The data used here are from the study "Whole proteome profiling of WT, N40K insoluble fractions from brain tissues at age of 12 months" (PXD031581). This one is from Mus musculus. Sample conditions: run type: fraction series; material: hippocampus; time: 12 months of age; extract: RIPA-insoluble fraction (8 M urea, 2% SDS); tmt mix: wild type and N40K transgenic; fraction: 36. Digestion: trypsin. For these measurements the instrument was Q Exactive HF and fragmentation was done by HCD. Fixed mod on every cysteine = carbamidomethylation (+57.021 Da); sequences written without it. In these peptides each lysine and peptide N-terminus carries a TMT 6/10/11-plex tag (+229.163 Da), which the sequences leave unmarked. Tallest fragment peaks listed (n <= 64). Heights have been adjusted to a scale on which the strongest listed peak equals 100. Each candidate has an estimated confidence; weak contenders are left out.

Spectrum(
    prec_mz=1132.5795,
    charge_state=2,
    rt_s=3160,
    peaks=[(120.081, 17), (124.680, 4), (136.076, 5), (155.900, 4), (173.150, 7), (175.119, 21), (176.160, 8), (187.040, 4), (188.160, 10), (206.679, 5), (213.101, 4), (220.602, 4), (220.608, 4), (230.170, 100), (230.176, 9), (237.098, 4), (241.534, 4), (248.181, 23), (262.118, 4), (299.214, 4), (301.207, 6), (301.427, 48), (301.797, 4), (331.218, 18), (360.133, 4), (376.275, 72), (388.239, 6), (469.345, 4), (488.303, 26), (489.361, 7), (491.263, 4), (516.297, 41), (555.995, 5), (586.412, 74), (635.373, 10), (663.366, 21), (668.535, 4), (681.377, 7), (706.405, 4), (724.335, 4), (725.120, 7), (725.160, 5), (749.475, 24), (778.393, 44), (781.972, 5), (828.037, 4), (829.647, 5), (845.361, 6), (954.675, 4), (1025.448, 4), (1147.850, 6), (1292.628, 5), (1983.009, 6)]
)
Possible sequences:
1. TGQFDSQEYTEYPLK (99%)
Modified residues: only the fixed ones
Chemical formula: C97[13C]8H156N20[15N]2O33
Calculated mass: 2263.1414 Da
Error: +1.3 ppm
Share of listed intensity explained: 63%
Cleavages seen: 9 of 14
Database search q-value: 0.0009
Protein match: MAM domain-containing glycosylphosphatidylinositol anchor protein 2 (Mdga2, P60755)
Residues: 585-599
Taxon: Mus musculus
Annotation: immonium F (120.08), immonium Y (136.08), cleaved tag (230.17), b1 (331.22), y1 (376.28), b2 (388.24), a3 (488.30), y2 (489.36), b3 (516.30), y3 (586.41), a4 (635.37), b4 (663.37), y4 (749.48), b5 (778.39)